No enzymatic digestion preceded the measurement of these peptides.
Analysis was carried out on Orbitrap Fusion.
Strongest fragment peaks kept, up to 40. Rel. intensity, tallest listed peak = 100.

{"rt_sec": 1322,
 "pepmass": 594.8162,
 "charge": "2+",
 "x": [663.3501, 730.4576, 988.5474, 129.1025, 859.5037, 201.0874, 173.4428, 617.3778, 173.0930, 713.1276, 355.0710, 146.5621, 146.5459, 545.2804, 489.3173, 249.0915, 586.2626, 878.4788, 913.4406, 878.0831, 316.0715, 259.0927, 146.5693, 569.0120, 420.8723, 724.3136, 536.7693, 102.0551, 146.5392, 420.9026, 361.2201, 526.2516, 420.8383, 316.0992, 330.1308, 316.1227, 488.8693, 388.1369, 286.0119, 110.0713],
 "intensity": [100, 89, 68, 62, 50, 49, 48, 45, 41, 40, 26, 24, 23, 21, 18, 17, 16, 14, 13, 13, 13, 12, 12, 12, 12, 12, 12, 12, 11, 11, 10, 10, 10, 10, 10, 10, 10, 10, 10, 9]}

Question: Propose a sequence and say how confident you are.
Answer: {"AEEELQKSRV": "99%"}

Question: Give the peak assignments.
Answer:
102.0551,imm E
173.0930,a2
201.0874,b2
330.1308,b3
361.2201,y3
388.1369,int. EEE
489.3173,y4
617.3778,y5
730.4576,y6
859.5037,y7
988.5474,y8

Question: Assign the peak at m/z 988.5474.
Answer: The peak at m/z 988.5474 is the ion y8, which here means the last 8 residues (EELQKSRV), charge 1+.

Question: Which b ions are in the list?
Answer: b2 and b3.